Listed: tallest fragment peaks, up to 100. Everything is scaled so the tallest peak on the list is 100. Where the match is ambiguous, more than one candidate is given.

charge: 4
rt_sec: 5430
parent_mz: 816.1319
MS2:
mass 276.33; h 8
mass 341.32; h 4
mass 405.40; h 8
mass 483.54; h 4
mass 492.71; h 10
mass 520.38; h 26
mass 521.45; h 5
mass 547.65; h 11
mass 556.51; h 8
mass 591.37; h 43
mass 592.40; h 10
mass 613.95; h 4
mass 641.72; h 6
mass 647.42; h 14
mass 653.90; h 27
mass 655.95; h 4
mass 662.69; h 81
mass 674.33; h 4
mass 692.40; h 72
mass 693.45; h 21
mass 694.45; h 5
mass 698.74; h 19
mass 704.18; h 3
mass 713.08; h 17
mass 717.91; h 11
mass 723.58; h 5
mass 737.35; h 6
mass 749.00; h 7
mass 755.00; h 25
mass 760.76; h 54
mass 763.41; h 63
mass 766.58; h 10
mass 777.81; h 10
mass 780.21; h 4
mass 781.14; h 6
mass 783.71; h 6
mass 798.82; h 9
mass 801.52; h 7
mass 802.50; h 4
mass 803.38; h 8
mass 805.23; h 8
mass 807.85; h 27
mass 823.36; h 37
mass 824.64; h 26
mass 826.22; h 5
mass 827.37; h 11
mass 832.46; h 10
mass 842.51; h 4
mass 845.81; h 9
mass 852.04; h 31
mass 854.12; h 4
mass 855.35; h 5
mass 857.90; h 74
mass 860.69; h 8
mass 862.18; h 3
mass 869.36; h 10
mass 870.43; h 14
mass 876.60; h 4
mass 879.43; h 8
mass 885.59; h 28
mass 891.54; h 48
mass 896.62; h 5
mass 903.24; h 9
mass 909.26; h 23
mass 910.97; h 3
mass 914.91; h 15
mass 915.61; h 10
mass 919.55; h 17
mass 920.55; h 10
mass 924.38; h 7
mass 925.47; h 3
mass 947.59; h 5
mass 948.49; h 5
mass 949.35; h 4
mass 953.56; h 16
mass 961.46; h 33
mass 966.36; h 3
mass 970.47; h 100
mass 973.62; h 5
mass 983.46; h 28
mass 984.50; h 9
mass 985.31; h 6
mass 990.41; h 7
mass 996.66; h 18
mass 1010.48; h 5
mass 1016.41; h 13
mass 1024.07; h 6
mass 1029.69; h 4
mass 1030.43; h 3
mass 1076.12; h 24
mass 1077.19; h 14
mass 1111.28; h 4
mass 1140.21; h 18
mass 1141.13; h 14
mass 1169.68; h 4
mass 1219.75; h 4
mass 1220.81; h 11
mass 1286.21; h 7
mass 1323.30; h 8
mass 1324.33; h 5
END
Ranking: {"SQEMVHLVNK[+229.1629]EPSETPDQC[+57.0215]MTADETR": "very strong"}
Formula: C130[13C]4H218N37[15N]O50S3
Monoisotopic mass: 3260.4951 Da
Precursor error: +1.0 ppm
Intensity explained: 46%
Bonds covered: 15 of 25
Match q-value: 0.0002
Source protein: CD44 antigen (Cd44, P15379)
Residues: 742-767
Protein's organism: Mus musculus
Fragment matches:
970.47 b15++
692.40 y6+
763.41 b11++
760.76 b18+++
891.54 b21+++
591.37 y5+
823.36 y7+
983.46 y8+
520.38 y4+
1076.12 b17++
693.45 y6+ iso1
698.74 b10++
1140.21 b18++
919.55 b14++
713.08 y12++
1016.41 y24+++
717.91 b17+++
869.36 y15++
592.40 y5+ iso1
777.81 y13++
984.50 y8+ iso1
405.40 y3+
556.51 y9++
276.33 y2+
521.45 y4+ iso1
674.33 y6-H2O+
1169.68 y18++

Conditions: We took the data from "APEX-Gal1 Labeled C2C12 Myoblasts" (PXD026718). The material is from Mus musculus. The sample: strain: C2C12; material: myoblast cells; treatment: APEX-galectin-1 proximity labeling; extract: streptavidin enrichment of biotinylated proteins. Cleavage enzyme: trypsin. Note that the data were acquired on Orbitrap Fusion with CID fragmentation. MS2 resolution: low (0.5 m/z tolerance).